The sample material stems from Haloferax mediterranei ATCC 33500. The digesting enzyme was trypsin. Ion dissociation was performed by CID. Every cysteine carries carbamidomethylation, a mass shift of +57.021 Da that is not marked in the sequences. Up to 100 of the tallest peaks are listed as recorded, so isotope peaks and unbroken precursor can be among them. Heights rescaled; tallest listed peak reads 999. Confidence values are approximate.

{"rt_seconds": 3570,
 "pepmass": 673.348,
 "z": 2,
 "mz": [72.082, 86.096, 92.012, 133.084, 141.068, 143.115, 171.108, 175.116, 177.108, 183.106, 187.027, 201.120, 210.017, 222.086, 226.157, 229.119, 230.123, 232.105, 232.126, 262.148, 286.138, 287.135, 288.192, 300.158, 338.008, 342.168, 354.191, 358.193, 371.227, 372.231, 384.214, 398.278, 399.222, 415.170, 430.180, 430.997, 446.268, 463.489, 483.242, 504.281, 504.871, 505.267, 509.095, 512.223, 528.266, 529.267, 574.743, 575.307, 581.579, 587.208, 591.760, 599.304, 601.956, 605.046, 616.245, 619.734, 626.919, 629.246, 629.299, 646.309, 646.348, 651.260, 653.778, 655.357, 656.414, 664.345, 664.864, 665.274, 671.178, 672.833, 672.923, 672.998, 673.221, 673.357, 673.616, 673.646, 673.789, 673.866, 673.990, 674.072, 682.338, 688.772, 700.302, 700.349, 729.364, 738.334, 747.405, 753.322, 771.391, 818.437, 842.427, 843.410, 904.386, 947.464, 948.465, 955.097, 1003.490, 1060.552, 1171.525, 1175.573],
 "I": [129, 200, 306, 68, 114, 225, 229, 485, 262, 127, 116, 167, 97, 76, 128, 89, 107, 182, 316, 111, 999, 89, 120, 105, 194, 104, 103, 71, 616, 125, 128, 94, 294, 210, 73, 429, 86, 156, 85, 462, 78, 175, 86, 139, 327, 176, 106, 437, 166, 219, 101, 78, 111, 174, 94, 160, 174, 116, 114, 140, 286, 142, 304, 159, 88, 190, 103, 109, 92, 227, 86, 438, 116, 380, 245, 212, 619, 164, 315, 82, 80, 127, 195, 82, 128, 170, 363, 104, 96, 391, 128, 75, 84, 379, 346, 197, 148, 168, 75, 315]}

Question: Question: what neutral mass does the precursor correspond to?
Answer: A neutral mass of 1344.681 Da follows from (m/z − 1.00728) × 2.

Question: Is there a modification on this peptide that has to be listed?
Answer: Modifications to report: none.

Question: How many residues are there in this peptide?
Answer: It has 13 residues.

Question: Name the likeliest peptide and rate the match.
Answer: AVDIEATAASELR
Confidence in the match: 0.99

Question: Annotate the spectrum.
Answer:
y1	175.116
y4	504.281
y5	575.307
y6	646.348
y7	747.405
y8	818.437
y9	947.464
y10	1060.552
y11	1175.573
b3	286.138
b4	399.222
b5	528.266
b6	599.304
b7	700.349
b8	771.391
b9	842.427
b7-18	682.338
a2	143.115
a4	371.227
prec-18^2	664.345
immonium V	72.082
immonium L/I	86.096
a4+i	372.231
b5+i	529.267
y9+i	948.465

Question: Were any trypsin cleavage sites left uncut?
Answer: The peptide contains none.

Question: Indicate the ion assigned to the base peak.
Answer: At m/z 286.138: b3, corresponding to the first 3 residues (AVD), charge 1+.

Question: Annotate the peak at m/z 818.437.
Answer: m/z 818.437 corresponds to y8, i.e. the last 8 residues (ATAASELR), charge 1+.

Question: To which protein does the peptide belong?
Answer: Membrane protein (HFX_0949, I3R358), residues 465 to 477.